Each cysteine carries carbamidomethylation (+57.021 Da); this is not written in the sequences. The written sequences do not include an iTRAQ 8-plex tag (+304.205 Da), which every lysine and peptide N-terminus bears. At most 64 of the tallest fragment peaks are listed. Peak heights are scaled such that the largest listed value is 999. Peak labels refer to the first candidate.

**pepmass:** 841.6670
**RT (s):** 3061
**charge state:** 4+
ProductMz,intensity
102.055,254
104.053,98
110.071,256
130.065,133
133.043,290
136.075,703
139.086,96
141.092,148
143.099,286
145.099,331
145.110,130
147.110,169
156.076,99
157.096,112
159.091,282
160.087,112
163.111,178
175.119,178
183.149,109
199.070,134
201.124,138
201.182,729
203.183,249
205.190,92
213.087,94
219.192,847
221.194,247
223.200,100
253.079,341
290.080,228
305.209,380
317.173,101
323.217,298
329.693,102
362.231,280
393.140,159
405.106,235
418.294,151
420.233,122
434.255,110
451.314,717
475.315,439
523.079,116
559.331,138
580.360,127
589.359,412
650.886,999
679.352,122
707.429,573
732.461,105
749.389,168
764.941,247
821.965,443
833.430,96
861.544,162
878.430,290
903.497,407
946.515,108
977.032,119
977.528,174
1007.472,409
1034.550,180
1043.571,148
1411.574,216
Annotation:
- 102.055: imm E
- 133.043: imm C(cam)
- 136.075: imm Y
- 159.091: imm W
- 290.080: internal CE
- 362.231: b1
- 393.140: internal YND
- 405.106: internal CED
- 434.255: y8^3
- 451.314: y1
- 475.315: b2
- 580.360: y2
- 589.359: b3
- 650.886: y8^2
- 707.429: y9^2
- 749.389: b4
- 764.941: y10^2
- 821.965: y11^2
- 861.544: y5
- 878.430: b5
- 903.497: y12^2
- 977.032: y13^2
- 977.528: y13^2+i
- 1007.472: b6
- 1034.550: y14^2
- 1411.574: b9
First choice: GLNCEECEDFYNDLPWRPAIEK - probable
Mods: only the fixed ones
Chemical formula: C134[13C]14H223N37[15N]2O46S2
Calculated monoisotopic mass: 3362.6161 Da
Share of listed intensity explained: 54%
Bond coverage: 16 of 21
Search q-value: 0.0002
Source protein: Laminin subunit beta-1 (C7M84_007646, A0A423TBN1)
Residues: 236-257
Precursor neutral mass: 3362.639 Da
Order not fixed by the main ion series: C7-E8, P15-R17, P18-I20

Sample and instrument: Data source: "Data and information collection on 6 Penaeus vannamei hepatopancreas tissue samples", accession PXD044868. organism=Penaeus vannamei. Conditions of this sample: material: hepatopancreas; treatment: white spot syndrome virus infection; time: 12 h post infection. Proteins were proteolysed with trypsin. The measurements were made on Q Exactive HF.